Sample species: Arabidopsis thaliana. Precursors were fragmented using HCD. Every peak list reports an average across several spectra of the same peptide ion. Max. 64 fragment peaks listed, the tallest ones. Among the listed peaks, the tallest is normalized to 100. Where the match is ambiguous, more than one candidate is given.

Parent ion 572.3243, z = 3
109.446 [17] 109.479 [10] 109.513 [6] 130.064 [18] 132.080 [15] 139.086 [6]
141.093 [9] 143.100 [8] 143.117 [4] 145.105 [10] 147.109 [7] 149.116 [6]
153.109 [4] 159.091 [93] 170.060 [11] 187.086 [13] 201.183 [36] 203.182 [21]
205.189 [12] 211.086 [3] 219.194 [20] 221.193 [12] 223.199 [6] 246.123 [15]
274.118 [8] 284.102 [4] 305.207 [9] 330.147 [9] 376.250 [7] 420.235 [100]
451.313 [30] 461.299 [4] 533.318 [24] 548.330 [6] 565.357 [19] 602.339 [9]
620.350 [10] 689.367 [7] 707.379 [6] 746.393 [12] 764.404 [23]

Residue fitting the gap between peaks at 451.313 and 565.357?
For a gap of 114.044, the match is asparagine (N), with residue mass 114.043.

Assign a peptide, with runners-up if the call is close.
(+304.21)-DISSGLSWNK(+304.21)
Assignment confidence: 0.99

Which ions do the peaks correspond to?
451.313 is y1, 565.357 is y2, 420.235 is b1, 533.318 is b2, 620.350 is b3, 707.379 is b4, 764.404 is b5, 548.330 is y2-NH3, 602.339 is b3-H2O, 689.367 is b4-H2O, 746.393 is b5-H2O, 246.123 is int(SW-CO), 274.118 is int(SW), 159.091 is W immonium, 305.207 is intact tag

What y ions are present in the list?
y1 and y2.

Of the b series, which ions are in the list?
b1, b2, b3, b4 and b5.

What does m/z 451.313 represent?
The identity of the m/z 451.313 peak is y1: the last residue (K), charge 1+.